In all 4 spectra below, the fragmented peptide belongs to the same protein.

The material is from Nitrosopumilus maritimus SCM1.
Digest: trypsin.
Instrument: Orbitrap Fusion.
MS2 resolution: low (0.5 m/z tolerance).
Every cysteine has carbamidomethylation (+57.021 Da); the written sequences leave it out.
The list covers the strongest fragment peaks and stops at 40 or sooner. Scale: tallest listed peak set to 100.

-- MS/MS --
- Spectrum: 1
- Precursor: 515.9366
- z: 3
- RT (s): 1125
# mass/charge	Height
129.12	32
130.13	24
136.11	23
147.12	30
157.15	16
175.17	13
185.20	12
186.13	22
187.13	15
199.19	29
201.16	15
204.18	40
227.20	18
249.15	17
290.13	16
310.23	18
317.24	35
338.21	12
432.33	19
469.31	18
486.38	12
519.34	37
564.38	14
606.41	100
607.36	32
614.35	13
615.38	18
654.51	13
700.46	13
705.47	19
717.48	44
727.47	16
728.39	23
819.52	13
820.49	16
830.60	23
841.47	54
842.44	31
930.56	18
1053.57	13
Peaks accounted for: y(1) (147.12), y(2) (204.18), y(3) (317.24), y(4) (432.33), y(5) (519.34), y(6) (606.41), y(7) (705.47), y(8) (819.52), y(10) (1053.57), b(2) (227.20), b(5) (564.38), b(6) (727.47), b(7) (841.47), b(11) 2+ (615.38), b(13) 2+ (700.46), y(1)-H2O (129.12), y(2)-H2O (186.13), b(3)-H2O (338.21), a(2) (199.19), imm. Y (136.11), y(6) isotope (607.36), b(7) isotope (842.44)
Assignment: ILEHAYNVSSDLGK (high)

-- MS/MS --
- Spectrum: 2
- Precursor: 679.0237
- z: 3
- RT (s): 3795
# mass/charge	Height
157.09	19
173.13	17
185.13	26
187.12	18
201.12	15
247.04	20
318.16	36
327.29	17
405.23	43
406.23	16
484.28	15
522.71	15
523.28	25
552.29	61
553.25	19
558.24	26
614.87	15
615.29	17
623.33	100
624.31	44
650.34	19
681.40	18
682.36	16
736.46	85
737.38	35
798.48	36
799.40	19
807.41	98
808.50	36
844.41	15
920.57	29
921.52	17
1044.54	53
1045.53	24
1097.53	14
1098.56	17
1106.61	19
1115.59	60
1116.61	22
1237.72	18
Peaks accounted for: y(3) (318.16), y(4) (405.23), y(5) (552.29), y(6) (623.33), y(7) (736.46), y(8) (807.41), y(9) (920.57), y(11) (1106.61), y(12) (1237.72), b(5) (484.28), b(8) (798.48), b(10) (1044.54), b(10) 2+ (522.71), b(11) (1115.59), b(11) 2+ (558.24), b(12) 2+ (615.29), b(13) 2+ (650.34), b(7)-H2O (681.40), b(11)-H2O (1097.53), b(11)-NH3 (1098.56), a(4) (327.29), y(4) isotope (406.23), y(5) isotope (553.25), y(6) isotope (624.31), y(7) isotope (737.38), b(8) isotope (799.40), y(8) isotope (808.50), y(9) isotope (921.52), b(10) isotope (1045.53), b(11) isotope (1116.61)
Assignment: LGIAENTVMDALALAFSGNK (high)

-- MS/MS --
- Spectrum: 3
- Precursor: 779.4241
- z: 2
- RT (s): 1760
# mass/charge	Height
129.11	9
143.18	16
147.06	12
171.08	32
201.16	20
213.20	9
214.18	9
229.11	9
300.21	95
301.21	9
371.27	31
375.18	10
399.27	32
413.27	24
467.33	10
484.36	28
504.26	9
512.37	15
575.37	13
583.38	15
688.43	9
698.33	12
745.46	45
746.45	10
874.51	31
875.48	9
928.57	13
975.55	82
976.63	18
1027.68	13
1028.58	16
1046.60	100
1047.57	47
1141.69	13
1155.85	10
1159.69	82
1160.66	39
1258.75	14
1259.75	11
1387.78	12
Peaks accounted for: y(1) (147.06), y(3) (375.18), y(4) (504.26), y(5) (575.37), y(6) (688.43), y(7) (745.46), y(8) (874.51), y(9) (975.55), y(10) (1046.60), y(11) (1159.69), y(12) (1258.75), y(13) (1387.78), b(2) (171.08), b(3) (300.21), b(4) (399.27), b(5) (512.37), b(6) (583.38), y(1)-H2O (129.11), y(10)-H2O (1028.58), y(11)-H2O (1141.69), a(2) (143.18), a(4) (371.27), a(5) (484.36), y(7) isotope (746.45), y(8) isotope (875.48), y(9) isotope (976.63), y(10) isotope (1047.57), y(11) isotope (1160.66), y(12) isotope (1259.75)
Assignment: VAEVLATEGLAEVEK (high)

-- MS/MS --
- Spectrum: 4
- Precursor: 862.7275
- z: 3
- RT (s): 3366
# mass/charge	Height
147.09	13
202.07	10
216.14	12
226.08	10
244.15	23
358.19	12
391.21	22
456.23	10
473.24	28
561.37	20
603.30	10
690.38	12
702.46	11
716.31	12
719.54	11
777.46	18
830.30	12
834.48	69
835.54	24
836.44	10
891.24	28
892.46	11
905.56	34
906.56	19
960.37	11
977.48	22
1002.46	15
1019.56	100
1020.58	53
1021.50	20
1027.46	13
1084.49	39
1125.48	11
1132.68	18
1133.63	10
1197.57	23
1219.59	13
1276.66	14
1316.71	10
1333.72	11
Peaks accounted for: y(1) (147.09), y(3) (391.21), y(5) (561.37), y(6) (690.38), y(7) (777.46), y(8) (834.48), y(9) (905.56), y(10) (1019.56), y(11) (1132.68), y(12) (1219.59), y(13) (1333.72), b(2) (244.15), b(3) (358.19), b(4) (473.24), b(7) (830.30), b(8) (977.48), y(10)-NH3 (1002.46), y(13)-NH3 (1316.71), b(2)-H2O (226.08), b(4)-NH3 (456.23), b(8)-NH3 (960.37), a(2) (216.14), y(8) isotope (835.54), y(9) isotope (906.56), y(10) isotope (1020.58), y(11) isotope (1133.63)
Assignment: NENDIEDFFENSINAGSEGLMLK (high)

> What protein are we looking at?
DNA ligase (lig, A9A3K1).

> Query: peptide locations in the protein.
LGIAENTVMDALALAFSGNK (164-183), ILEHAYNVSSDLGK (188-201), VAEVLATEGLAEVEK (202-216), NENDIEDFFENSINAGSEGLMLK (384-406).

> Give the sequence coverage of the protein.
72 of 588 residues covered (12%).